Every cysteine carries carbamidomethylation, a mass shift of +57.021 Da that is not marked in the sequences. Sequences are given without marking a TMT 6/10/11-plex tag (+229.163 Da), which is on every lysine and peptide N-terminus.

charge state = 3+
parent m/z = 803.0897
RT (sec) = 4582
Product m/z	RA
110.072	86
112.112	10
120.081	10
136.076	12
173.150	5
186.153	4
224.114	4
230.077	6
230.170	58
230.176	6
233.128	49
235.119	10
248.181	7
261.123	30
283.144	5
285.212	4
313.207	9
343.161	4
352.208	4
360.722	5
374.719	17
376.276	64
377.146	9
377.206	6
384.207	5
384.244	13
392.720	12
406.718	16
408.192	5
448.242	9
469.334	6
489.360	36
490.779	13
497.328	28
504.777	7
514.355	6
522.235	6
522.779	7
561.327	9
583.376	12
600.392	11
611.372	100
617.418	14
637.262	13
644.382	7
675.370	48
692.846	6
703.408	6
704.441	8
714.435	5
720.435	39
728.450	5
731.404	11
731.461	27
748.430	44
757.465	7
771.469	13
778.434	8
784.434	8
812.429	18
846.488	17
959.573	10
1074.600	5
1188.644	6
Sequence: M[+15.9949]ALNHPYFNDLDNQIK (confidence 99%)
Elemental formula: C102[13C]8H169N25[15N]2O31S; Error: +2.7 ppm; Matched intensity: 66%; Bond coverage: 13 of 15; From protein: Cyclin-dependent kinase 1 (CDK1, P06493); Protein positions: 280-295; Protein's organism: Homo sapiens; Order not fixed by the main ion series: P6-F8
Peak labels:
immonium H	110.072
immonium F	120.081
immonium Y	136.076
whole tag	230.170
internal NDL	343.161
y1	376.276
internal FND	377.146
b1	377.206
b2-64	384.244
b5^2	406.718
internal PYF	408.192
b2	448.242
y2	489.360
b3-64	497.328
internal PYFN	522.235
b3	561.327
y3-17	600.392
b4-64	611.372
y3	617.418
internal PYFND	637.262
b4	675.370
y4-17	714.435
y4	731.461
b5-64	748.430
a5	784.434
b5	812.429
y5	846.488
y6	959.573
y7	1074.600
y8	1188.644

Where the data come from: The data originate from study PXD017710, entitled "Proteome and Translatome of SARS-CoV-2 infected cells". Taxon: Homo sapiens. Sample details: run type: fraction series; material: cells; fraction: 5. Proteins were subjected to digestion with trypsin. Fragmentation: HCD; instrument: Q Exactive HF.